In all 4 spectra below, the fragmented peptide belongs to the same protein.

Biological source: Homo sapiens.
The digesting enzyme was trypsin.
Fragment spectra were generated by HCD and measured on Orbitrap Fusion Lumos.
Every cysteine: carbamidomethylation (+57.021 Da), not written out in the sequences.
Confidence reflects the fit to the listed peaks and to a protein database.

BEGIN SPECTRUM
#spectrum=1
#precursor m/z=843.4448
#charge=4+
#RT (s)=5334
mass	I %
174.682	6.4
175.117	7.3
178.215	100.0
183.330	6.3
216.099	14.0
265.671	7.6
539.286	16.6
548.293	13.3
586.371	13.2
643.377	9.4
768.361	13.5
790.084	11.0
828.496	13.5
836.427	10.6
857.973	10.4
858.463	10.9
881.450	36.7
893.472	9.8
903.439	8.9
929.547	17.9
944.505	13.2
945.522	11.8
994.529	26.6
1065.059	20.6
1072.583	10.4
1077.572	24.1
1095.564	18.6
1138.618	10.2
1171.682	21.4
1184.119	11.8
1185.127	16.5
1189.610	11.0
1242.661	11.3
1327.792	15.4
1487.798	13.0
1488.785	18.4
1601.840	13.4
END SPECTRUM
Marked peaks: 881.450 = b(8); 994.529 = b(9); 1077.572 = b(10)-H2O; 1171.682 = y(10); 1065.059 = y(20)++; 1095.564 = b(10); 929.547 = y(8); 539.286 = b(10)-H2O++; 1327.792 = y(12); 216.099 = a(2); 768.361 = b(7); 828.496 = y(7); 1601.840 = y(14); 548.293 = b(10)++; 586.371 = y(6); 1487.798 = y(13); 1242.661 = b(11); 857.973 = y(15)++; 893.472 = y(16)++; 175.117 = y(1)
Best candidate: NERPDGVLLTFGGQTALNCGVELTK[GG]AGVLAR (near certain, 99%)

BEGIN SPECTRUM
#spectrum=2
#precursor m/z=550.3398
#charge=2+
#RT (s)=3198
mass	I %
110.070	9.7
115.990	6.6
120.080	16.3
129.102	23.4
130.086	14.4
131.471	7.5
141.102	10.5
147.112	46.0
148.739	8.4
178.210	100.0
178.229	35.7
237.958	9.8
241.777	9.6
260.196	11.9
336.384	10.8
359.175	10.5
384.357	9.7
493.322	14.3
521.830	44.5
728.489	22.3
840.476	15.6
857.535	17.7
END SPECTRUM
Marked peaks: 147.112 = y(1); 129.102 = y(1)-H2O; 728.489 = y(6); 857.535 = y(7); 840.476 = b(6); 130.086 = y(1)-NH3; 260.196 = y(2)
Best candidate: K[GG]EEILLIK (near certain, 99%)

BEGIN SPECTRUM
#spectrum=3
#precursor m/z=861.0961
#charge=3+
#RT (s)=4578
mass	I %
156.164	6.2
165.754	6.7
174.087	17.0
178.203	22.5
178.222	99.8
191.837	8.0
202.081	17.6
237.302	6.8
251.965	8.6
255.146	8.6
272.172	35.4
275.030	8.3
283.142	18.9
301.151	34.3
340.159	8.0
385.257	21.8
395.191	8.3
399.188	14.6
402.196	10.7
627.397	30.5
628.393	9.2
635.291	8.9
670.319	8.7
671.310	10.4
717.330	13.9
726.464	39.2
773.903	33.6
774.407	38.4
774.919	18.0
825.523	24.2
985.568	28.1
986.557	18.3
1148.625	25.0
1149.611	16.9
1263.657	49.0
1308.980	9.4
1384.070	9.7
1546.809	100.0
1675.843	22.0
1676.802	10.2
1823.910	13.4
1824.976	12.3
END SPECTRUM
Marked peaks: 1546.809 = y(12); 1263.657 = y(9); 726.464 = y(5); 774.407 = y(12)++ isotope; 272.172 = y(2); 301.151 = b(3); 773.903 = y(12)++; 627.397 = y(4); 985.568 = y(7); 1148.625 = y(8); 825.523 = y(6); 1675.843 = y(13); 385.257 = y(3); 283.142 = b(3)-H2O; 202.081 = b(2); 174.087 = a(2); 399.188 = int(PSVD); 402.196 = b(4); 671.310 = b(8)-NH3; 670.319 = b(8)-H2O; 255.146 = y(2)-NH3
Best candidate: NSVTGGTAAFEPSVDYCVVK[GG]IPR (near certain, 99%)

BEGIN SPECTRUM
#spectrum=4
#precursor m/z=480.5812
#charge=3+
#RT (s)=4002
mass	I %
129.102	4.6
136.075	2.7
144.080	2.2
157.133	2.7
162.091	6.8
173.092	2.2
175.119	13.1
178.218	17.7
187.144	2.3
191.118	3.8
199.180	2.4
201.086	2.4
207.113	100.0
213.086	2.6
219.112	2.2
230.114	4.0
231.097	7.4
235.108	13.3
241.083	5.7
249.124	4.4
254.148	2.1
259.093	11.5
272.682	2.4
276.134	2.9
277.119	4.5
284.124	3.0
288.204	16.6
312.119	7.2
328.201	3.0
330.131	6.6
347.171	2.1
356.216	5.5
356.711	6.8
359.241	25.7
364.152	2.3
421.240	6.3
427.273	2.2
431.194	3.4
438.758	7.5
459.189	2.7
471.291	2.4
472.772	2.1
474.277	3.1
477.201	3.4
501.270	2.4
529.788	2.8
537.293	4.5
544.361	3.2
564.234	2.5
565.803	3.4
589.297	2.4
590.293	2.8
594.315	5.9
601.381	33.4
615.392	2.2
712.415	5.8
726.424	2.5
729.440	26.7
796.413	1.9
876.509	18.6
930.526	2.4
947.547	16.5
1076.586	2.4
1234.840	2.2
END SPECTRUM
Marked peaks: 207.113 = a(2); 601.381 = y(4); 729.440 = y(5); 359.241 = y(3); 876.509 = y(6); 288.204 = y(2); 947.547 = y(7); 235.108 = b(2); 175.119 = y(1); 259.093 = int(EE); 438.758 = y(6)++; 231.097 = int(EE-CO); 312.119 = int(EEA-H2O); 356.711 = y(5)-NH3++; 330.131 = int(EEA); 594.315 = y(9)-H2O++; 712.415 = y(5)-NH3; 241.083 = int(EE-H2O); 277.119 = int(FE); 249.124 = int(FE-CO); 191.118 = int(AF-CO); 477.201 = int(FEEA); 474.277 = y(7)++; 276.134 = int(FQ); 529.788 = y(8)-H2O++; 564.234 = b(5); 201.086 = int(EA); 1076.586 = y(8); 930.526 = y(7)-NH3; 364.152 = b(3); 219.112 = int(AF); 173.092 = int(EA-CO); 347.171 = int(AFQ)
Best candidate: SFEEAFQK[GG]ALR (near certain, 99%)

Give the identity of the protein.
Multifunctional protein CAD (CAD, P27708).